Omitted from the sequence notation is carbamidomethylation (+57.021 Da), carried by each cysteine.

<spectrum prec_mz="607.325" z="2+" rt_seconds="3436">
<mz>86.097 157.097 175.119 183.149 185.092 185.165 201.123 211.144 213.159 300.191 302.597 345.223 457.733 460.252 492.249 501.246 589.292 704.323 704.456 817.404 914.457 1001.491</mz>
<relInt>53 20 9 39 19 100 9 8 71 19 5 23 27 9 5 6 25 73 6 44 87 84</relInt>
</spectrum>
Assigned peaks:
175.119 y1 +R
345.223 y3 +AV
460.252 y4 +D
589.292 y5 +E
704.323 y6 +D
817.404 y7 +I
914.457 y8 +P
457.733 y8^2
1001.491 y9 +S
501.246 y9^2
213.159 b2 +VL
300.191 b3 +S
492.249 y9-18^2
185.165 a2
157.097 internal-SP-28
183.149 internal-PI-28
185.092 internal-SP
201.123 internal-LS
211.144 internal-PI
86.097 L/I immonium
Match: VLSPIDEDAVR
Probability correct: 0.99
Formula: C52H88N14O19 | Calculated monoisotopic mass: 1212.6350 Da | Intensity explained: 99% | Cleavages seen: 8 of 10 | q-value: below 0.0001 | Measured neutral mass: 1212.635 Da

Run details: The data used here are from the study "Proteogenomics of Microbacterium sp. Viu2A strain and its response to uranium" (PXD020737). The sample comes from Microbacterium sp. Protease for the digest: trypsin. Mass spectrometer used: Q Exactive HF.